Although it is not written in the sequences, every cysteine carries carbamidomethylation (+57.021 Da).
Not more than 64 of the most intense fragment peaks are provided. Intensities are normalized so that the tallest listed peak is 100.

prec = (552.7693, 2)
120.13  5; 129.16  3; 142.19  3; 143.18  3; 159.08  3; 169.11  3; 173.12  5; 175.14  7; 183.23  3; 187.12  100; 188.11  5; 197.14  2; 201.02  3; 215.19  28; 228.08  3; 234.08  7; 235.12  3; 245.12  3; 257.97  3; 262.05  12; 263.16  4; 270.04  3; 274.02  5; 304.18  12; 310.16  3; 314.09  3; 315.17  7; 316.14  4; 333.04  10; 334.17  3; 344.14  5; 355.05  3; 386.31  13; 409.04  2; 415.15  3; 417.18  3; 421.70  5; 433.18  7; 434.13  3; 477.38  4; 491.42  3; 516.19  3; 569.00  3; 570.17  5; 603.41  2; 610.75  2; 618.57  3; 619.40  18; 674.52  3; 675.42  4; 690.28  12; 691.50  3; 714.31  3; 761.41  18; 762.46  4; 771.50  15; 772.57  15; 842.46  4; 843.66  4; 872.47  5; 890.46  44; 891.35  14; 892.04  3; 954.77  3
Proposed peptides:
1. TIEAAWEER (confident, 99%)
Modifications: none
Elemental formula: C48H73N13O17
Precursor error: -0.6 ppm
Explained intensity: 57%
Bond coverage: 7 of 8
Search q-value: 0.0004
Protein: 2,3,4,5-tetrahydropyridine-2,6-dicarboxylate N-succinyltransferase (dapD, A9W317)
Location: 9-17
Neutral mass: 1103.524 Da
Matched peaks: 159.08 imm(W), 175.14 y(1)+, 187.12 a(2)+, 197.14 b(2)-H2O+, 215.19 b(2)+, 304.18 y(2)+, 310.16 y(4)++, 344.14 b(3)+, 433.18 y(3)+, 434.13 y(3)+ M+1, 619.40 y(4)+, 690.28 y(5)+, 761.41 y(6)+, 762.46 y(6)+ M+1, 872.47 y(7)-H2O+, 890.46 y(7)+, 891.35 y(7)+ M+1

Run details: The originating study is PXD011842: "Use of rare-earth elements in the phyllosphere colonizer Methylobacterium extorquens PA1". Sample organism: Methylorubrum extorquens PA1. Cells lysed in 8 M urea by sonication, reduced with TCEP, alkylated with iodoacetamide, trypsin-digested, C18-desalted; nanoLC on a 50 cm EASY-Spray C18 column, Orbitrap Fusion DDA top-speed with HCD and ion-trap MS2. Cleaved with trypsin. Instrument: Orbitrap Fusion; fragmentation: HCD. Fragment tolerance: 0.5 m/z.